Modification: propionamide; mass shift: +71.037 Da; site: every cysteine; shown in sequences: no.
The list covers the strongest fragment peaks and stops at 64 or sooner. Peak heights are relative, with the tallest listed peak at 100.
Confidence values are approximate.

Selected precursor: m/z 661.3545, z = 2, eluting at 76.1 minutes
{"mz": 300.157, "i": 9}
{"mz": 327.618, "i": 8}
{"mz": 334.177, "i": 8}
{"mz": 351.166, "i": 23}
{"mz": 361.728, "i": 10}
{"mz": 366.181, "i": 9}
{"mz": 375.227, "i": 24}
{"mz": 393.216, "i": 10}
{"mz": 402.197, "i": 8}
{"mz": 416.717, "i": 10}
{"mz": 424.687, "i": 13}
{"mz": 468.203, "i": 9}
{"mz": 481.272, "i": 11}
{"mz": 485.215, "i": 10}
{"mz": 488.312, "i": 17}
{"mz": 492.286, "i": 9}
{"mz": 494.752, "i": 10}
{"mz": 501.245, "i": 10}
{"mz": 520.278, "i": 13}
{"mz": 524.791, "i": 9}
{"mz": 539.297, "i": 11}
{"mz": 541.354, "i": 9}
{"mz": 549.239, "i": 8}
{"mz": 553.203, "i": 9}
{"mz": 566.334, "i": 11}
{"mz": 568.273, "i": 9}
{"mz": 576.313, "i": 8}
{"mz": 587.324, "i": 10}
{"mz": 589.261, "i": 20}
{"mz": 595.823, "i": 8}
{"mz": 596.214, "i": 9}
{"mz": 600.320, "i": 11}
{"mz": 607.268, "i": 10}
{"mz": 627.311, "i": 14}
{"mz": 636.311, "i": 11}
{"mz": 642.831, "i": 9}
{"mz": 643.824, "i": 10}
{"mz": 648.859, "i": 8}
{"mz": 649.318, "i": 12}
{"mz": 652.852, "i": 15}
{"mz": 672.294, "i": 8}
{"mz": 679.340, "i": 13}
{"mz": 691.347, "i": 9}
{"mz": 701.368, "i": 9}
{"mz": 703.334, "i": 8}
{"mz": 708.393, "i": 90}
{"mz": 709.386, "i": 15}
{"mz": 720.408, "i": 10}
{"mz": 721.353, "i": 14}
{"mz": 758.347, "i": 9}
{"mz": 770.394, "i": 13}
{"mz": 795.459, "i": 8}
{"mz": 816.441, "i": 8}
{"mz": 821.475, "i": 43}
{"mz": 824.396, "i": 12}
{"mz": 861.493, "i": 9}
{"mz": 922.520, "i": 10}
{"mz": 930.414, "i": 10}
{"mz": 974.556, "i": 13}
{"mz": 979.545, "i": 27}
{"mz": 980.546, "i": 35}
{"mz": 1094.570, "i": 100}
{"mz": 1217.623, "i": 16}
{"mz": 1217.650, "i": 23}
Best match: NLDGTLGYLLDK
Match confidence: 99%
Modified residues: none | Formula: C59H96N14O20 | Calculated mass: 1320.6925 Da | Bond coverage: 7 of 11 | Measured neutral mass: 1320.694 Da | Order taken from the database: N1-L2, G7-Y8, L10-K12
Explained peaks: 1094.570 is y10, 708.393 is y6, 821.475 is y7, 979.545 is y9, 375.227 is y3, 488.312 is y4, 481.272 is y9-H2O(2+), 922.520 is y8, 334.177 is int(LGY), 595.823 is y11-NH3(2+)

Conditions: Material from Homo sapiens was analysed. Experimental condition: material: cerebral cortex; clinical group: chronic traumatic encephalopathy; extract: sarkosyl-insoluble fraction. Cleaved with trypsin. The data come from timsTOF Pro.